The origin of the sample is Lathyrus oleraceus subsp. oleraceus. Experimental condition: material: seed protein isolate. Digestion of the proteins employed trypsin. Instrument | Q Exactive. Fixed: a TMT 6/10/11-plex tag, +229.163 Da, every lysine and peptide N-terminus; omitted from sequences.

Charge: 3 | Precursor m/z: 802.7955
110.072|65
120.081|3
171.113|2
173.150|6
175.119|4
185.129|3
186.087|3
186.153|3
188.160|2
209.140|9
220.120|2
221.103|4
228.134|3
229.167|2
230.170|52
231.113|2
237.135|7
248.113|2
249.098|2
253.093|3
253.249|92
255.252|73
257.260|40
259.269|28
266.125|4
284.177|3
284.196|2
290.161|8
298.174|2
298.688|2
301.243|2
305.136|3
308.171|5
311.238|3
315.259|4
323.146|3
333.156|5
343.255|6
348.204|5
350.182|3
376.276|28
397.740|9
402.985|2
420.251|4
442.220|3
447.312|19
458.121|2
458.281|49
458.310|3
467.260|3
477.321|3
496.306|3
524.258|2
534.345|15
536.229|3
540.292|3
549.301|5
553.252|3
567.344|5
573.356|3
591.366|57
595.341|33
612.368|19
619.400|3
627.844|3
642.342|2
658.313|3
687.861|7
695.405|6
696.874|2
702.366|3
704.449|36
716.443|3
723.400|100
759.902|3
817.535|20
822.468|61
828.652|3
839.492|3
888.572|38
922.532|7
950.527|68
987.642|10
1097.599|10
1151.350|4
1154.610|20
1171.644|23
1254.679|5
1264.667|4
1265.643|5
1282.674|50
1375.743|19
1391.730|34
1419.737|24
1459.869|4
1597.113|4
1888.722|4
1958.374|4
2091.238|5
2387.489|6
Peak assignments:
ion	m/z
b(4)	723.400
b(6)	950.527
immonium H	110.072
b(5)	822.468
y(4)	591.366
cleaved tag	230.170
b(9)	1282.674
b(2)	458.281
y(7)	888.572
y(5)	704.449
a(10)	1391.730
b(3)	595.341
y(1)	376.276
b(10)	1419.737
b(8)	1154.610
y(6)	817.535
y(2)	447.312
y(3)	534.345
y(8)	987.642
b(7)	1097.599
HV-28 internal	209.140
a(6)	922.532
HV internal	237.135
a(4)	695.405
b(1)	343.255
HVA internal	308.171
QFG internal	333.156
b(9)-17	1265.643
b(7)^2+	549.301
a(9)	1254.679
a(3)	567.344
a(1)	315.259
b(9)-18	1264.667
HQ internal	266.125
AL internal	185.129
GQH internal	323.146
immonium F	120.081
DH internal	253.093
GQ internal	186.087
y(4)-18	573.356
b(11)^2+	759.902
QV internal	228.134
b(7)-18^2+	540.292
VAL internal	284.196
b(3)^2+	298.174
VA internal	171.113
Peptide matches: {"LDHQVQFGQHVALLGSAK": "secure"}
Mass error: +2.6 ppm | Bonds covered: 17 of 17 | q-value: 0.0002 | From protein: CBM20 domain-containing protein (KIW84_066600, A0A9D4WIK2) | Order not fixed by the main ion series: none